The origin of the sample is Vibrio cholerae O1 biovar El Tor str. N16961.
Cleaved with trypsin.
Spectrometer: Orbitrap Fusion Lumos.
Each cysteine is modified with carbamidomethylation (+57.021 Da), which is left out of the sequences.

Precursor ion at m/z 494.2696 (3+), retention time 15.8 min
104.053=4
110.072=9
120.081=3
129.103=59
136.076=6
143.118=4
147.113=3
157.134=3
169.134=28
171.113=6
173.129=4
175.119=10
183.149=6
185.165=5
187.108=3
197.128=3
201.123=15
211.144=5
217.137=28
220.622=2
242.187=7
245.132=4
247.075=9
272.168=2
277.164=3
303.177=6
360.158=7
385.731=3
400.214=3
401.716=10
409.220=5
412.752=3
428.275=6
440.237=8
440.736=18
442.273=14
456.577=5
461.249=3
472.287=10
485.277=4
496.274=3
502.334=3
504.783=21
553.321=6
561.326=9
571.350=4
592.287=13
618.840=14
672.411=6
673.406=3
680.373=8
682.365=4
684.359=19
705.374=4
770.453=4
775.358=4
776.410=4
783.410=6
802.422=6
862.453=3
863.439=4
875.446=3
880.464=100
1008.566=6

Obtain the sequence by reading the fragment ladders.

At charge 3+, a precursor m/z of 494.2696 gives a neutral mass of 1479.787 Da.

y ions, from the C-terminus, starting at water plus a proton (19.018):
y1 175.119: +156.101 = R
y2 303.177: +128.058 = Q
y3 440.237: +137.060 = H
y4 553.321: +113.084 = L/I
y5 682.365: +129.044 = E
y6 783.410: +101.045 = T
y7 880.464: +97.054 = P
y8 1008.566: +128.102 = K
From the last y ion up to MH+: 472.23 = a gap that this step does not resolve

b-ion series, N-terminus onward, starting at 1.007 (a proton):
b2 245.132: +244.125 = a mass that would fit F + P, or L/I + M
b3 360.158: +115.026 = D

From b 360.158, y 1008.566 and the neutral mass: 113.08 = L/I

The steps fix (244.125 Da)DLKPTELHQR, where a mass stands for residues that they leave open. Any L could be I.

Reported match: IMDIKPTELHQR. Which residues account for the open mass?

- IM: calculated 244.125, observed 244.125
Total: 1479.787 Da calculated, 1479.787 Da from the precursor.

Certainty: very strong
Peak annotations: y1 (175.119); y2 (303.177); y3 (440.237); y3++ (220.622); y4 (553.321); y4++ (277.164); y5 (682.365); y6 (783.410); y7 (880.464); y7++ (440.736); y8 (1008.566); y8++ (504.783); y9++ (561.326); y10++ (618.840); y11++ (684.359); y11+++ (456.577); b2 (245.132); b3 (360.158); y7-H2O (862.453); y7-NH3 (863.439); y8-NH3++ (496.274); a2 (217.137); int. IK (242.187); int. MD (247.075); imm(M) (104.053); imm(H) (110.072)